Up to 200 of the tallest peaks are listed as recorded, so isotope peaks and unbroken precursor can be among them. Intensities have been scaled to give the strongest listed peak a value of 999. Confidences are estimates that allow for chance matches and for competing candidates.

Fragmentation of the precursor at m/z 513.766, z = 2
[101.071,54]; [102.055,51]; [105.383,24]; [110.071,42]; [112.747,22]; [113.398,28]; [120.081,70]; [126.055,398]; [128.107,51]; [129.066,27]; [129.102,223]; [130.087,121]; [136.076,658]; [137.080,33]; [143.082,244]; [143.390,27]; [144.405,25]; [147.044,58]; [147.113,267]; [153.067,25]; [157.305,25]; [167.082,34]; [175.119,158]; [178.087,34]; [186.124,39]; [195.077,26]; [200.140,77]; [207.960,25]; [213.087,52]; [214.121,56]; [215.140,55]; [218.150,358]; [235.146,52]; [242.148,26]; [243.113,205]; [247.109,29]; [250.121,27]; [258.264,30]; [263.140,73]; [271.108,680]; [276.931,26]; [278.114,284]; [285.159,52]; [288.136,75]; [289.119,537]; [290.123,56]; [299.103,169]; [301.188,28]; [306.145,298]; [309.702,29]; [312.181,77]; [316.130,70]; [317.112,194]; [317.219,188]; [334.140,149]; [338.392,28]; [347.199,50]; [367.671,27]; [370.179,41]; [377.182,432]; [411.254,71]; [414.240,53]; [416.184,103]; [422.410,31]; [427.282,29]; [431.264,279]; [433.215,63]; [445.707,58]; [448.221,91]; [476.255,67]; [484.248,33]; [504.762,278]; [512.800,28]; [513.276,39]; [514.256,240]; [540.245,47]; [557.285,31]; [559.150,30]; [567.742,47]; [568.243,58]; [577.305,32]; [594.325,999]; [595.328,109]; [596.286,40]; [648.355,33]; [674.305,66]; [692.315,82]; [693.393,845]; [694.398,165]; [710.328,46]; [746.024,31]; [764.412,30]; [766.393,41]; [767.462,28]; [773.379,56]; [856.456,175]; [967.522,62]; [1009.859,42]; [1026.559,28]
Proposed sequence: (+42.01)-QYVYNVAK
ID confidence: 0.99
Modifications: acetylation on the N-terminus
Elemental formula: C48H71N11O14
Monoisotopic mass: 1025.5182 Da
Share of listed intensity explained: 60%
Cleavages seen: 7 of 7
Source protein: Isovaleryl-CoA dehydrogenase, mitochondrial (IVD, P26440)
Location: 341-348
Organism: Homo sapiens
Precursor neutral mass: 1025.517 Da
Stretches of unproven order: none
Peak annotations:
101.07: imm(Q)
129.10: y1-18
130.09: y1-17
136.08: imm(Y)
137.08: imm(Y) 13C
143.08: a1
147.11: y1
186.12: int NV-28
200.14: y2-18
214.12: int NV
218.15: y2
235.15: int YV-28
250.12: int YN-28
263.14: int YV
278.11: int YN
306.15: a2
316.13: b2-18
317.11: b2-17
317.22: y3
334.14: b2
347.20: y6^2
377.18: int VYN
414.24: y4-17
416.18: b3-17
431.26: y4
448.22: int YNVA
504.76: p-18^2
540.25: int YVYN
594.33: y5
595.33: y5 13C
693.39: y6
694.40: y6 13C
856.46: y7

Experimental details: Species sampled: Homo sapiens. The sample was digested using trypsin. Fragment ions were generated by HCD.